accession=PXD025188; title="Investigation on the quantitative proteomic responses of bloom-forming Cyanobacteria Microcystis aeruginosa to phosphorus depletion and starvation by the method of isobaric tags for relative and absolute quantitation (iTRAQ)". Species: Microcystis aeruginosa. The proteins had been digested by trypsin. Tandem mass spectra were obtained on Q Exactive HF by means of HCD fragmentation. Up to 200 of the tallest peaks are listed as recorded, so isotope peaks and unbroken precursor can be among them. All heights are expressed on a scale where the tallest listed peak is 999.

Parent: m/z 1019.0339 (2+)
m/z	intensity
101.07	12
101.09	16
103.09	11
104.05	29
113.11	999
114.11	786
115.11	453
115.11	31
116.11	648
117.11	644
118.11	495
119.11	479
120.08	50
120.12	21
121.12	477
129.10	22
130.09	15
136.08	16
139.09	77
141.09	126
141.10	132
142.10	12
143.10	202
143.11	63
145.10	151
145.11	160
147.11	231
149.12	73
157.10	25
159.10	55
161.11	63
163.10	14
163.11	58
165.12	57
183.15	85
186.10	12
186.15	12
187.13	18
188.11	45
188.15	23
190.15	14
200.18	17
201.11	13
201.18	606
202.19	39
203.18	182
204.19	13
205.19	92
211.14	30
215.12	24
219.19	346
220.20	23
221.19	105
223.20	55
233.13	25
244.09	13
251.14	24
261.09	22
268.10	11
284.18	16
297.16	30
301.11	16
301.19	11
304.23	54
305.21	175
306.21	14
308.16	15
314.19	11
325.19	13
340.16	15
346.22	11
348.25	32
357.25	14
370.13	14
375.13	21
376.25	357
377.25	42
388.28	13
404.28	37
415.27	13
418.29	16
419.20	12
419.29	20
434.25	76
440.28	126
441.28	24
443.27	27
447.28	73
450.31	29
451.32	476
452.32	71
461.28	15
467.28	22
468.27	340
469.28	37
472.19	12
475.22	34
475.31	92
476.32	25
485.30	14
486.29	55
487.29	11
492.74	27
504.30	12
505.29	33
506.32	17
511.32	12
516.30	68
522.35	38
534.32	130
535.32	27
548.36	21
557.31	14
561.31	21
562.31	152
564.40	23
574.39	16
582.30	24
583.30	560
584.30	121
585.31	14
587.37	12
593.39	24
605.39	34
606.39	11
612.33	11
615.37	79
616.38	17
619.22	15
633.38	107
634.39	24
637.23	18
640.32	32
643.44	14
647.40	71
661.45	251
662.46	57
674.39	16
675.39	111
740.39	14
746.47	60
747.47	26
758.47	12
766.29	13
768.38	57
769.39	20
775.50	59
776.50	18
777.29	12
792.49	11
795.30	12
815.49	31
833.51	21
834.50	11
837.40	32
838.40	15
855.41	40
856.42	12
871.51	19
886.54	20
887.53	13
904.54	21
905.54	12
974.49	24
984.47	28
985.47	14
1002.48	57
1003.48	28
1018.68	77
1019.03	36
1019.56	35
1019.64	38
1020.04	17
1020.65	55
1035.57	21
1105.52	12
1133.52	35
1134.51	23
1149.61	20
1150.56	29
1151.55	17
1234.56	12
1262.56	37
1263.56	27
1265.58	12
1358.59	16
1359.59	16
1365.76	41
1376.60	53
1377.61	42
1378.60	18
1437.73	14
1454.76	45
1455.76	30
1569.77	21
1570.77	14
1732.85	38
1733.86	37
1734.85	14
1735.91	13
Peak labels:
451.32  y1 +K[iTRAQ8plex]
564.40  y2 +I
661.45  y3 +P
775.50  y4 +N
904.54  y5 +E
1035.57  y6 +M
1454.76  y10
1569.77  y11 +N[Deamidated]
468.27  b1 +[iTRAQ8plex]-Y
583.30  b2 +N[Deamidated]
640.32  b3 +G
768.38  b4 +Q
855.41  b5 +S
1002.48  b6 +F
1133.52  b7 +M
1262.56  b8 +E
1376.60  b9 +N
643.44  y3-H2O
758.47  y4-NH3
1437.73  y10-NH3
837.40  b5-H2O
984.47  b6-H2O
1358.59  b9-H2O
1359.59  b9-NH3
440.28  a1
612.33  a3
740.39  a4
974.49  a6
1234.56  a8
1019.03  precursor 2+
301.11  internal-N[Deamidated]GQ
325.19  internal-NPI
375.13  internal-MEN
472.19  internal-MENP
101.07  Imm-Q
104.05  Imm-M
136.08  Imm-Y
305.21  tag ion
113.11  tag reporter
114.11  tag reporter
115.11  tag reporter
115.11  tag reporter
116.11  tag reporter
117.11  tag reporter
118.11  tag reporter
119.11  tag reporter
120.12  tag reporter
121.12  tag reporter
306.21  tag ion iso1
441.28  a1 iso1
452.32  y1 iso1
469.28  b1 iso1
584.30  b2 iso1
585.31  b2 iso2
662.46  y3 iso1
769.39  b4 iso1
776.50  y4 iso1
838.40  b5-H2O iso1
856.42  b5 iso1
905.54  y5 iso1
985.47  b6-H2O iso1
1003.48  b6 iso1
1263.56  b8 iso1
1377.61  b9 iso1
1378.60  b9 iso2
1455.76  y10 iso1
1570.77  y11 iso1
Peptide call: [iTRAQ8plex]-YN[Deamidated]GQSFMENPIK[iTRAQ8plex] 99%
PTMs: an iTRAQ 8-plex tag on the N-terminus, deamidation on N2 and an iTRAQ 8-plex tag on K12 | Elemental formula: C77[13C]14H141N21[15N]2O27S | Monoisotopic mass: 2036.0498 Da | Precursor error: +1.7 ppm | Cleavages seen: 11 of 11 | Species: Microcystis aeruginosa